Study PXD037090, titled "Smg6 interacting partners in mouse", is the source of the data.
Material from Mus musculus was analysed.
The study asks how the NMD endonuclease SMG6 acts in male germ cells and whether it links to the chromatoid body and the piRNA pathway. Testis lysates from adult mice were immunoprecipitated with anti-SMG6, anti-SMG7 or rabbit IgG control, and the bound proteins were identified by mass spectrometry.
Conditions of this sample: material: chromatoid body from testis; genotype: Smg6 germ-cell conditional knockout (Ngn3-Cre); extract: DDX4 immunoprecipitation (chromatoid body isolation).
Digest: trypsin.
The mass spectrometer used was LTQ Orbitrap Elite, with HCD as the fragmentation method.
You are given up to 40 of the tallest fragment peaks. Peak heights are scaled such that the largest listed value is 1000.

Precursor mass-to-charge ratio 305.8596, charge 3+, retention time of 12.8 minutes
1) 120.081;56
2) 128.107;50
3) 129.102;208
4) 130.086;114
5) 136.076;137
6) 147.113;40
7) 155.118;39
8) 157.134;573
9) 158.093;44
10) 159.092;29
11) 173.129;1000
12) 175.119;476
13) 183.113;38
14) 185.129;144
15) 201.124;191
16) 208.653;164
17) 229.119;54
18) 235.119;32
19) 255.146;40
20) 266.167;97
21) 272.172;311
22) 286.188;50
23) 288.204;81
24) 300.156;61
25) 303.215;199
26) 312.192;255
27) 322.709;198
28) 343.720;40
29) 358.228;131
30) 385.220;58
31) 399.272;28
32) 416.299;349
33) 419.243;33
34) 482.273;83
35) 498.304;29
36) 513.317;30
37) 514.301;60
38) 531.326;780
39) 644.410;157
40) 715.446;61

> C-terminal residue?
R (arginine).

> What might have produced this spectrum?
SLALDLKR
Reliability: 99%
Close rivals: none in contention

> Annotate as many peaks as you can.
175.119 [y1 +R] | 303.215 [y2 +K] | 416.299 [y3 +L] | 208.653 [y3++] | 531.326 [y4 +D] | 266.167 [y4++] | 644.410 [y5 +L] | 322.709 [y5++] | 715.446 [y6 +A] | 358.228 [y6++] | 201.124 [b2 +SL] | 158.093 [y1-NH3] | 286.188 [y2-NH3] | 399.272 [y3-NH3] | 513.317 [y4-H2O] | 514.301 [y4-NH3] | 183.113 [b2-H2O] | 173.129 [a2] | 157.134 [int LA-CO] | 185.129 [int LA] | 229.119 [int LD] | 300.156 [int ALD]

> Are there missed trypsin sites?
1 missed: after K7.

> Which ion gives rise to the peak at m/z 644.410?
At m/z 644.410 the ion is y5, which denotes the last 5 residues (LDLKR), charge 1+.

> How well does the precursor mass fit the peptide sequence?
The calculated value is m/z 305.8589, and the resulting error is +2.2 ppm.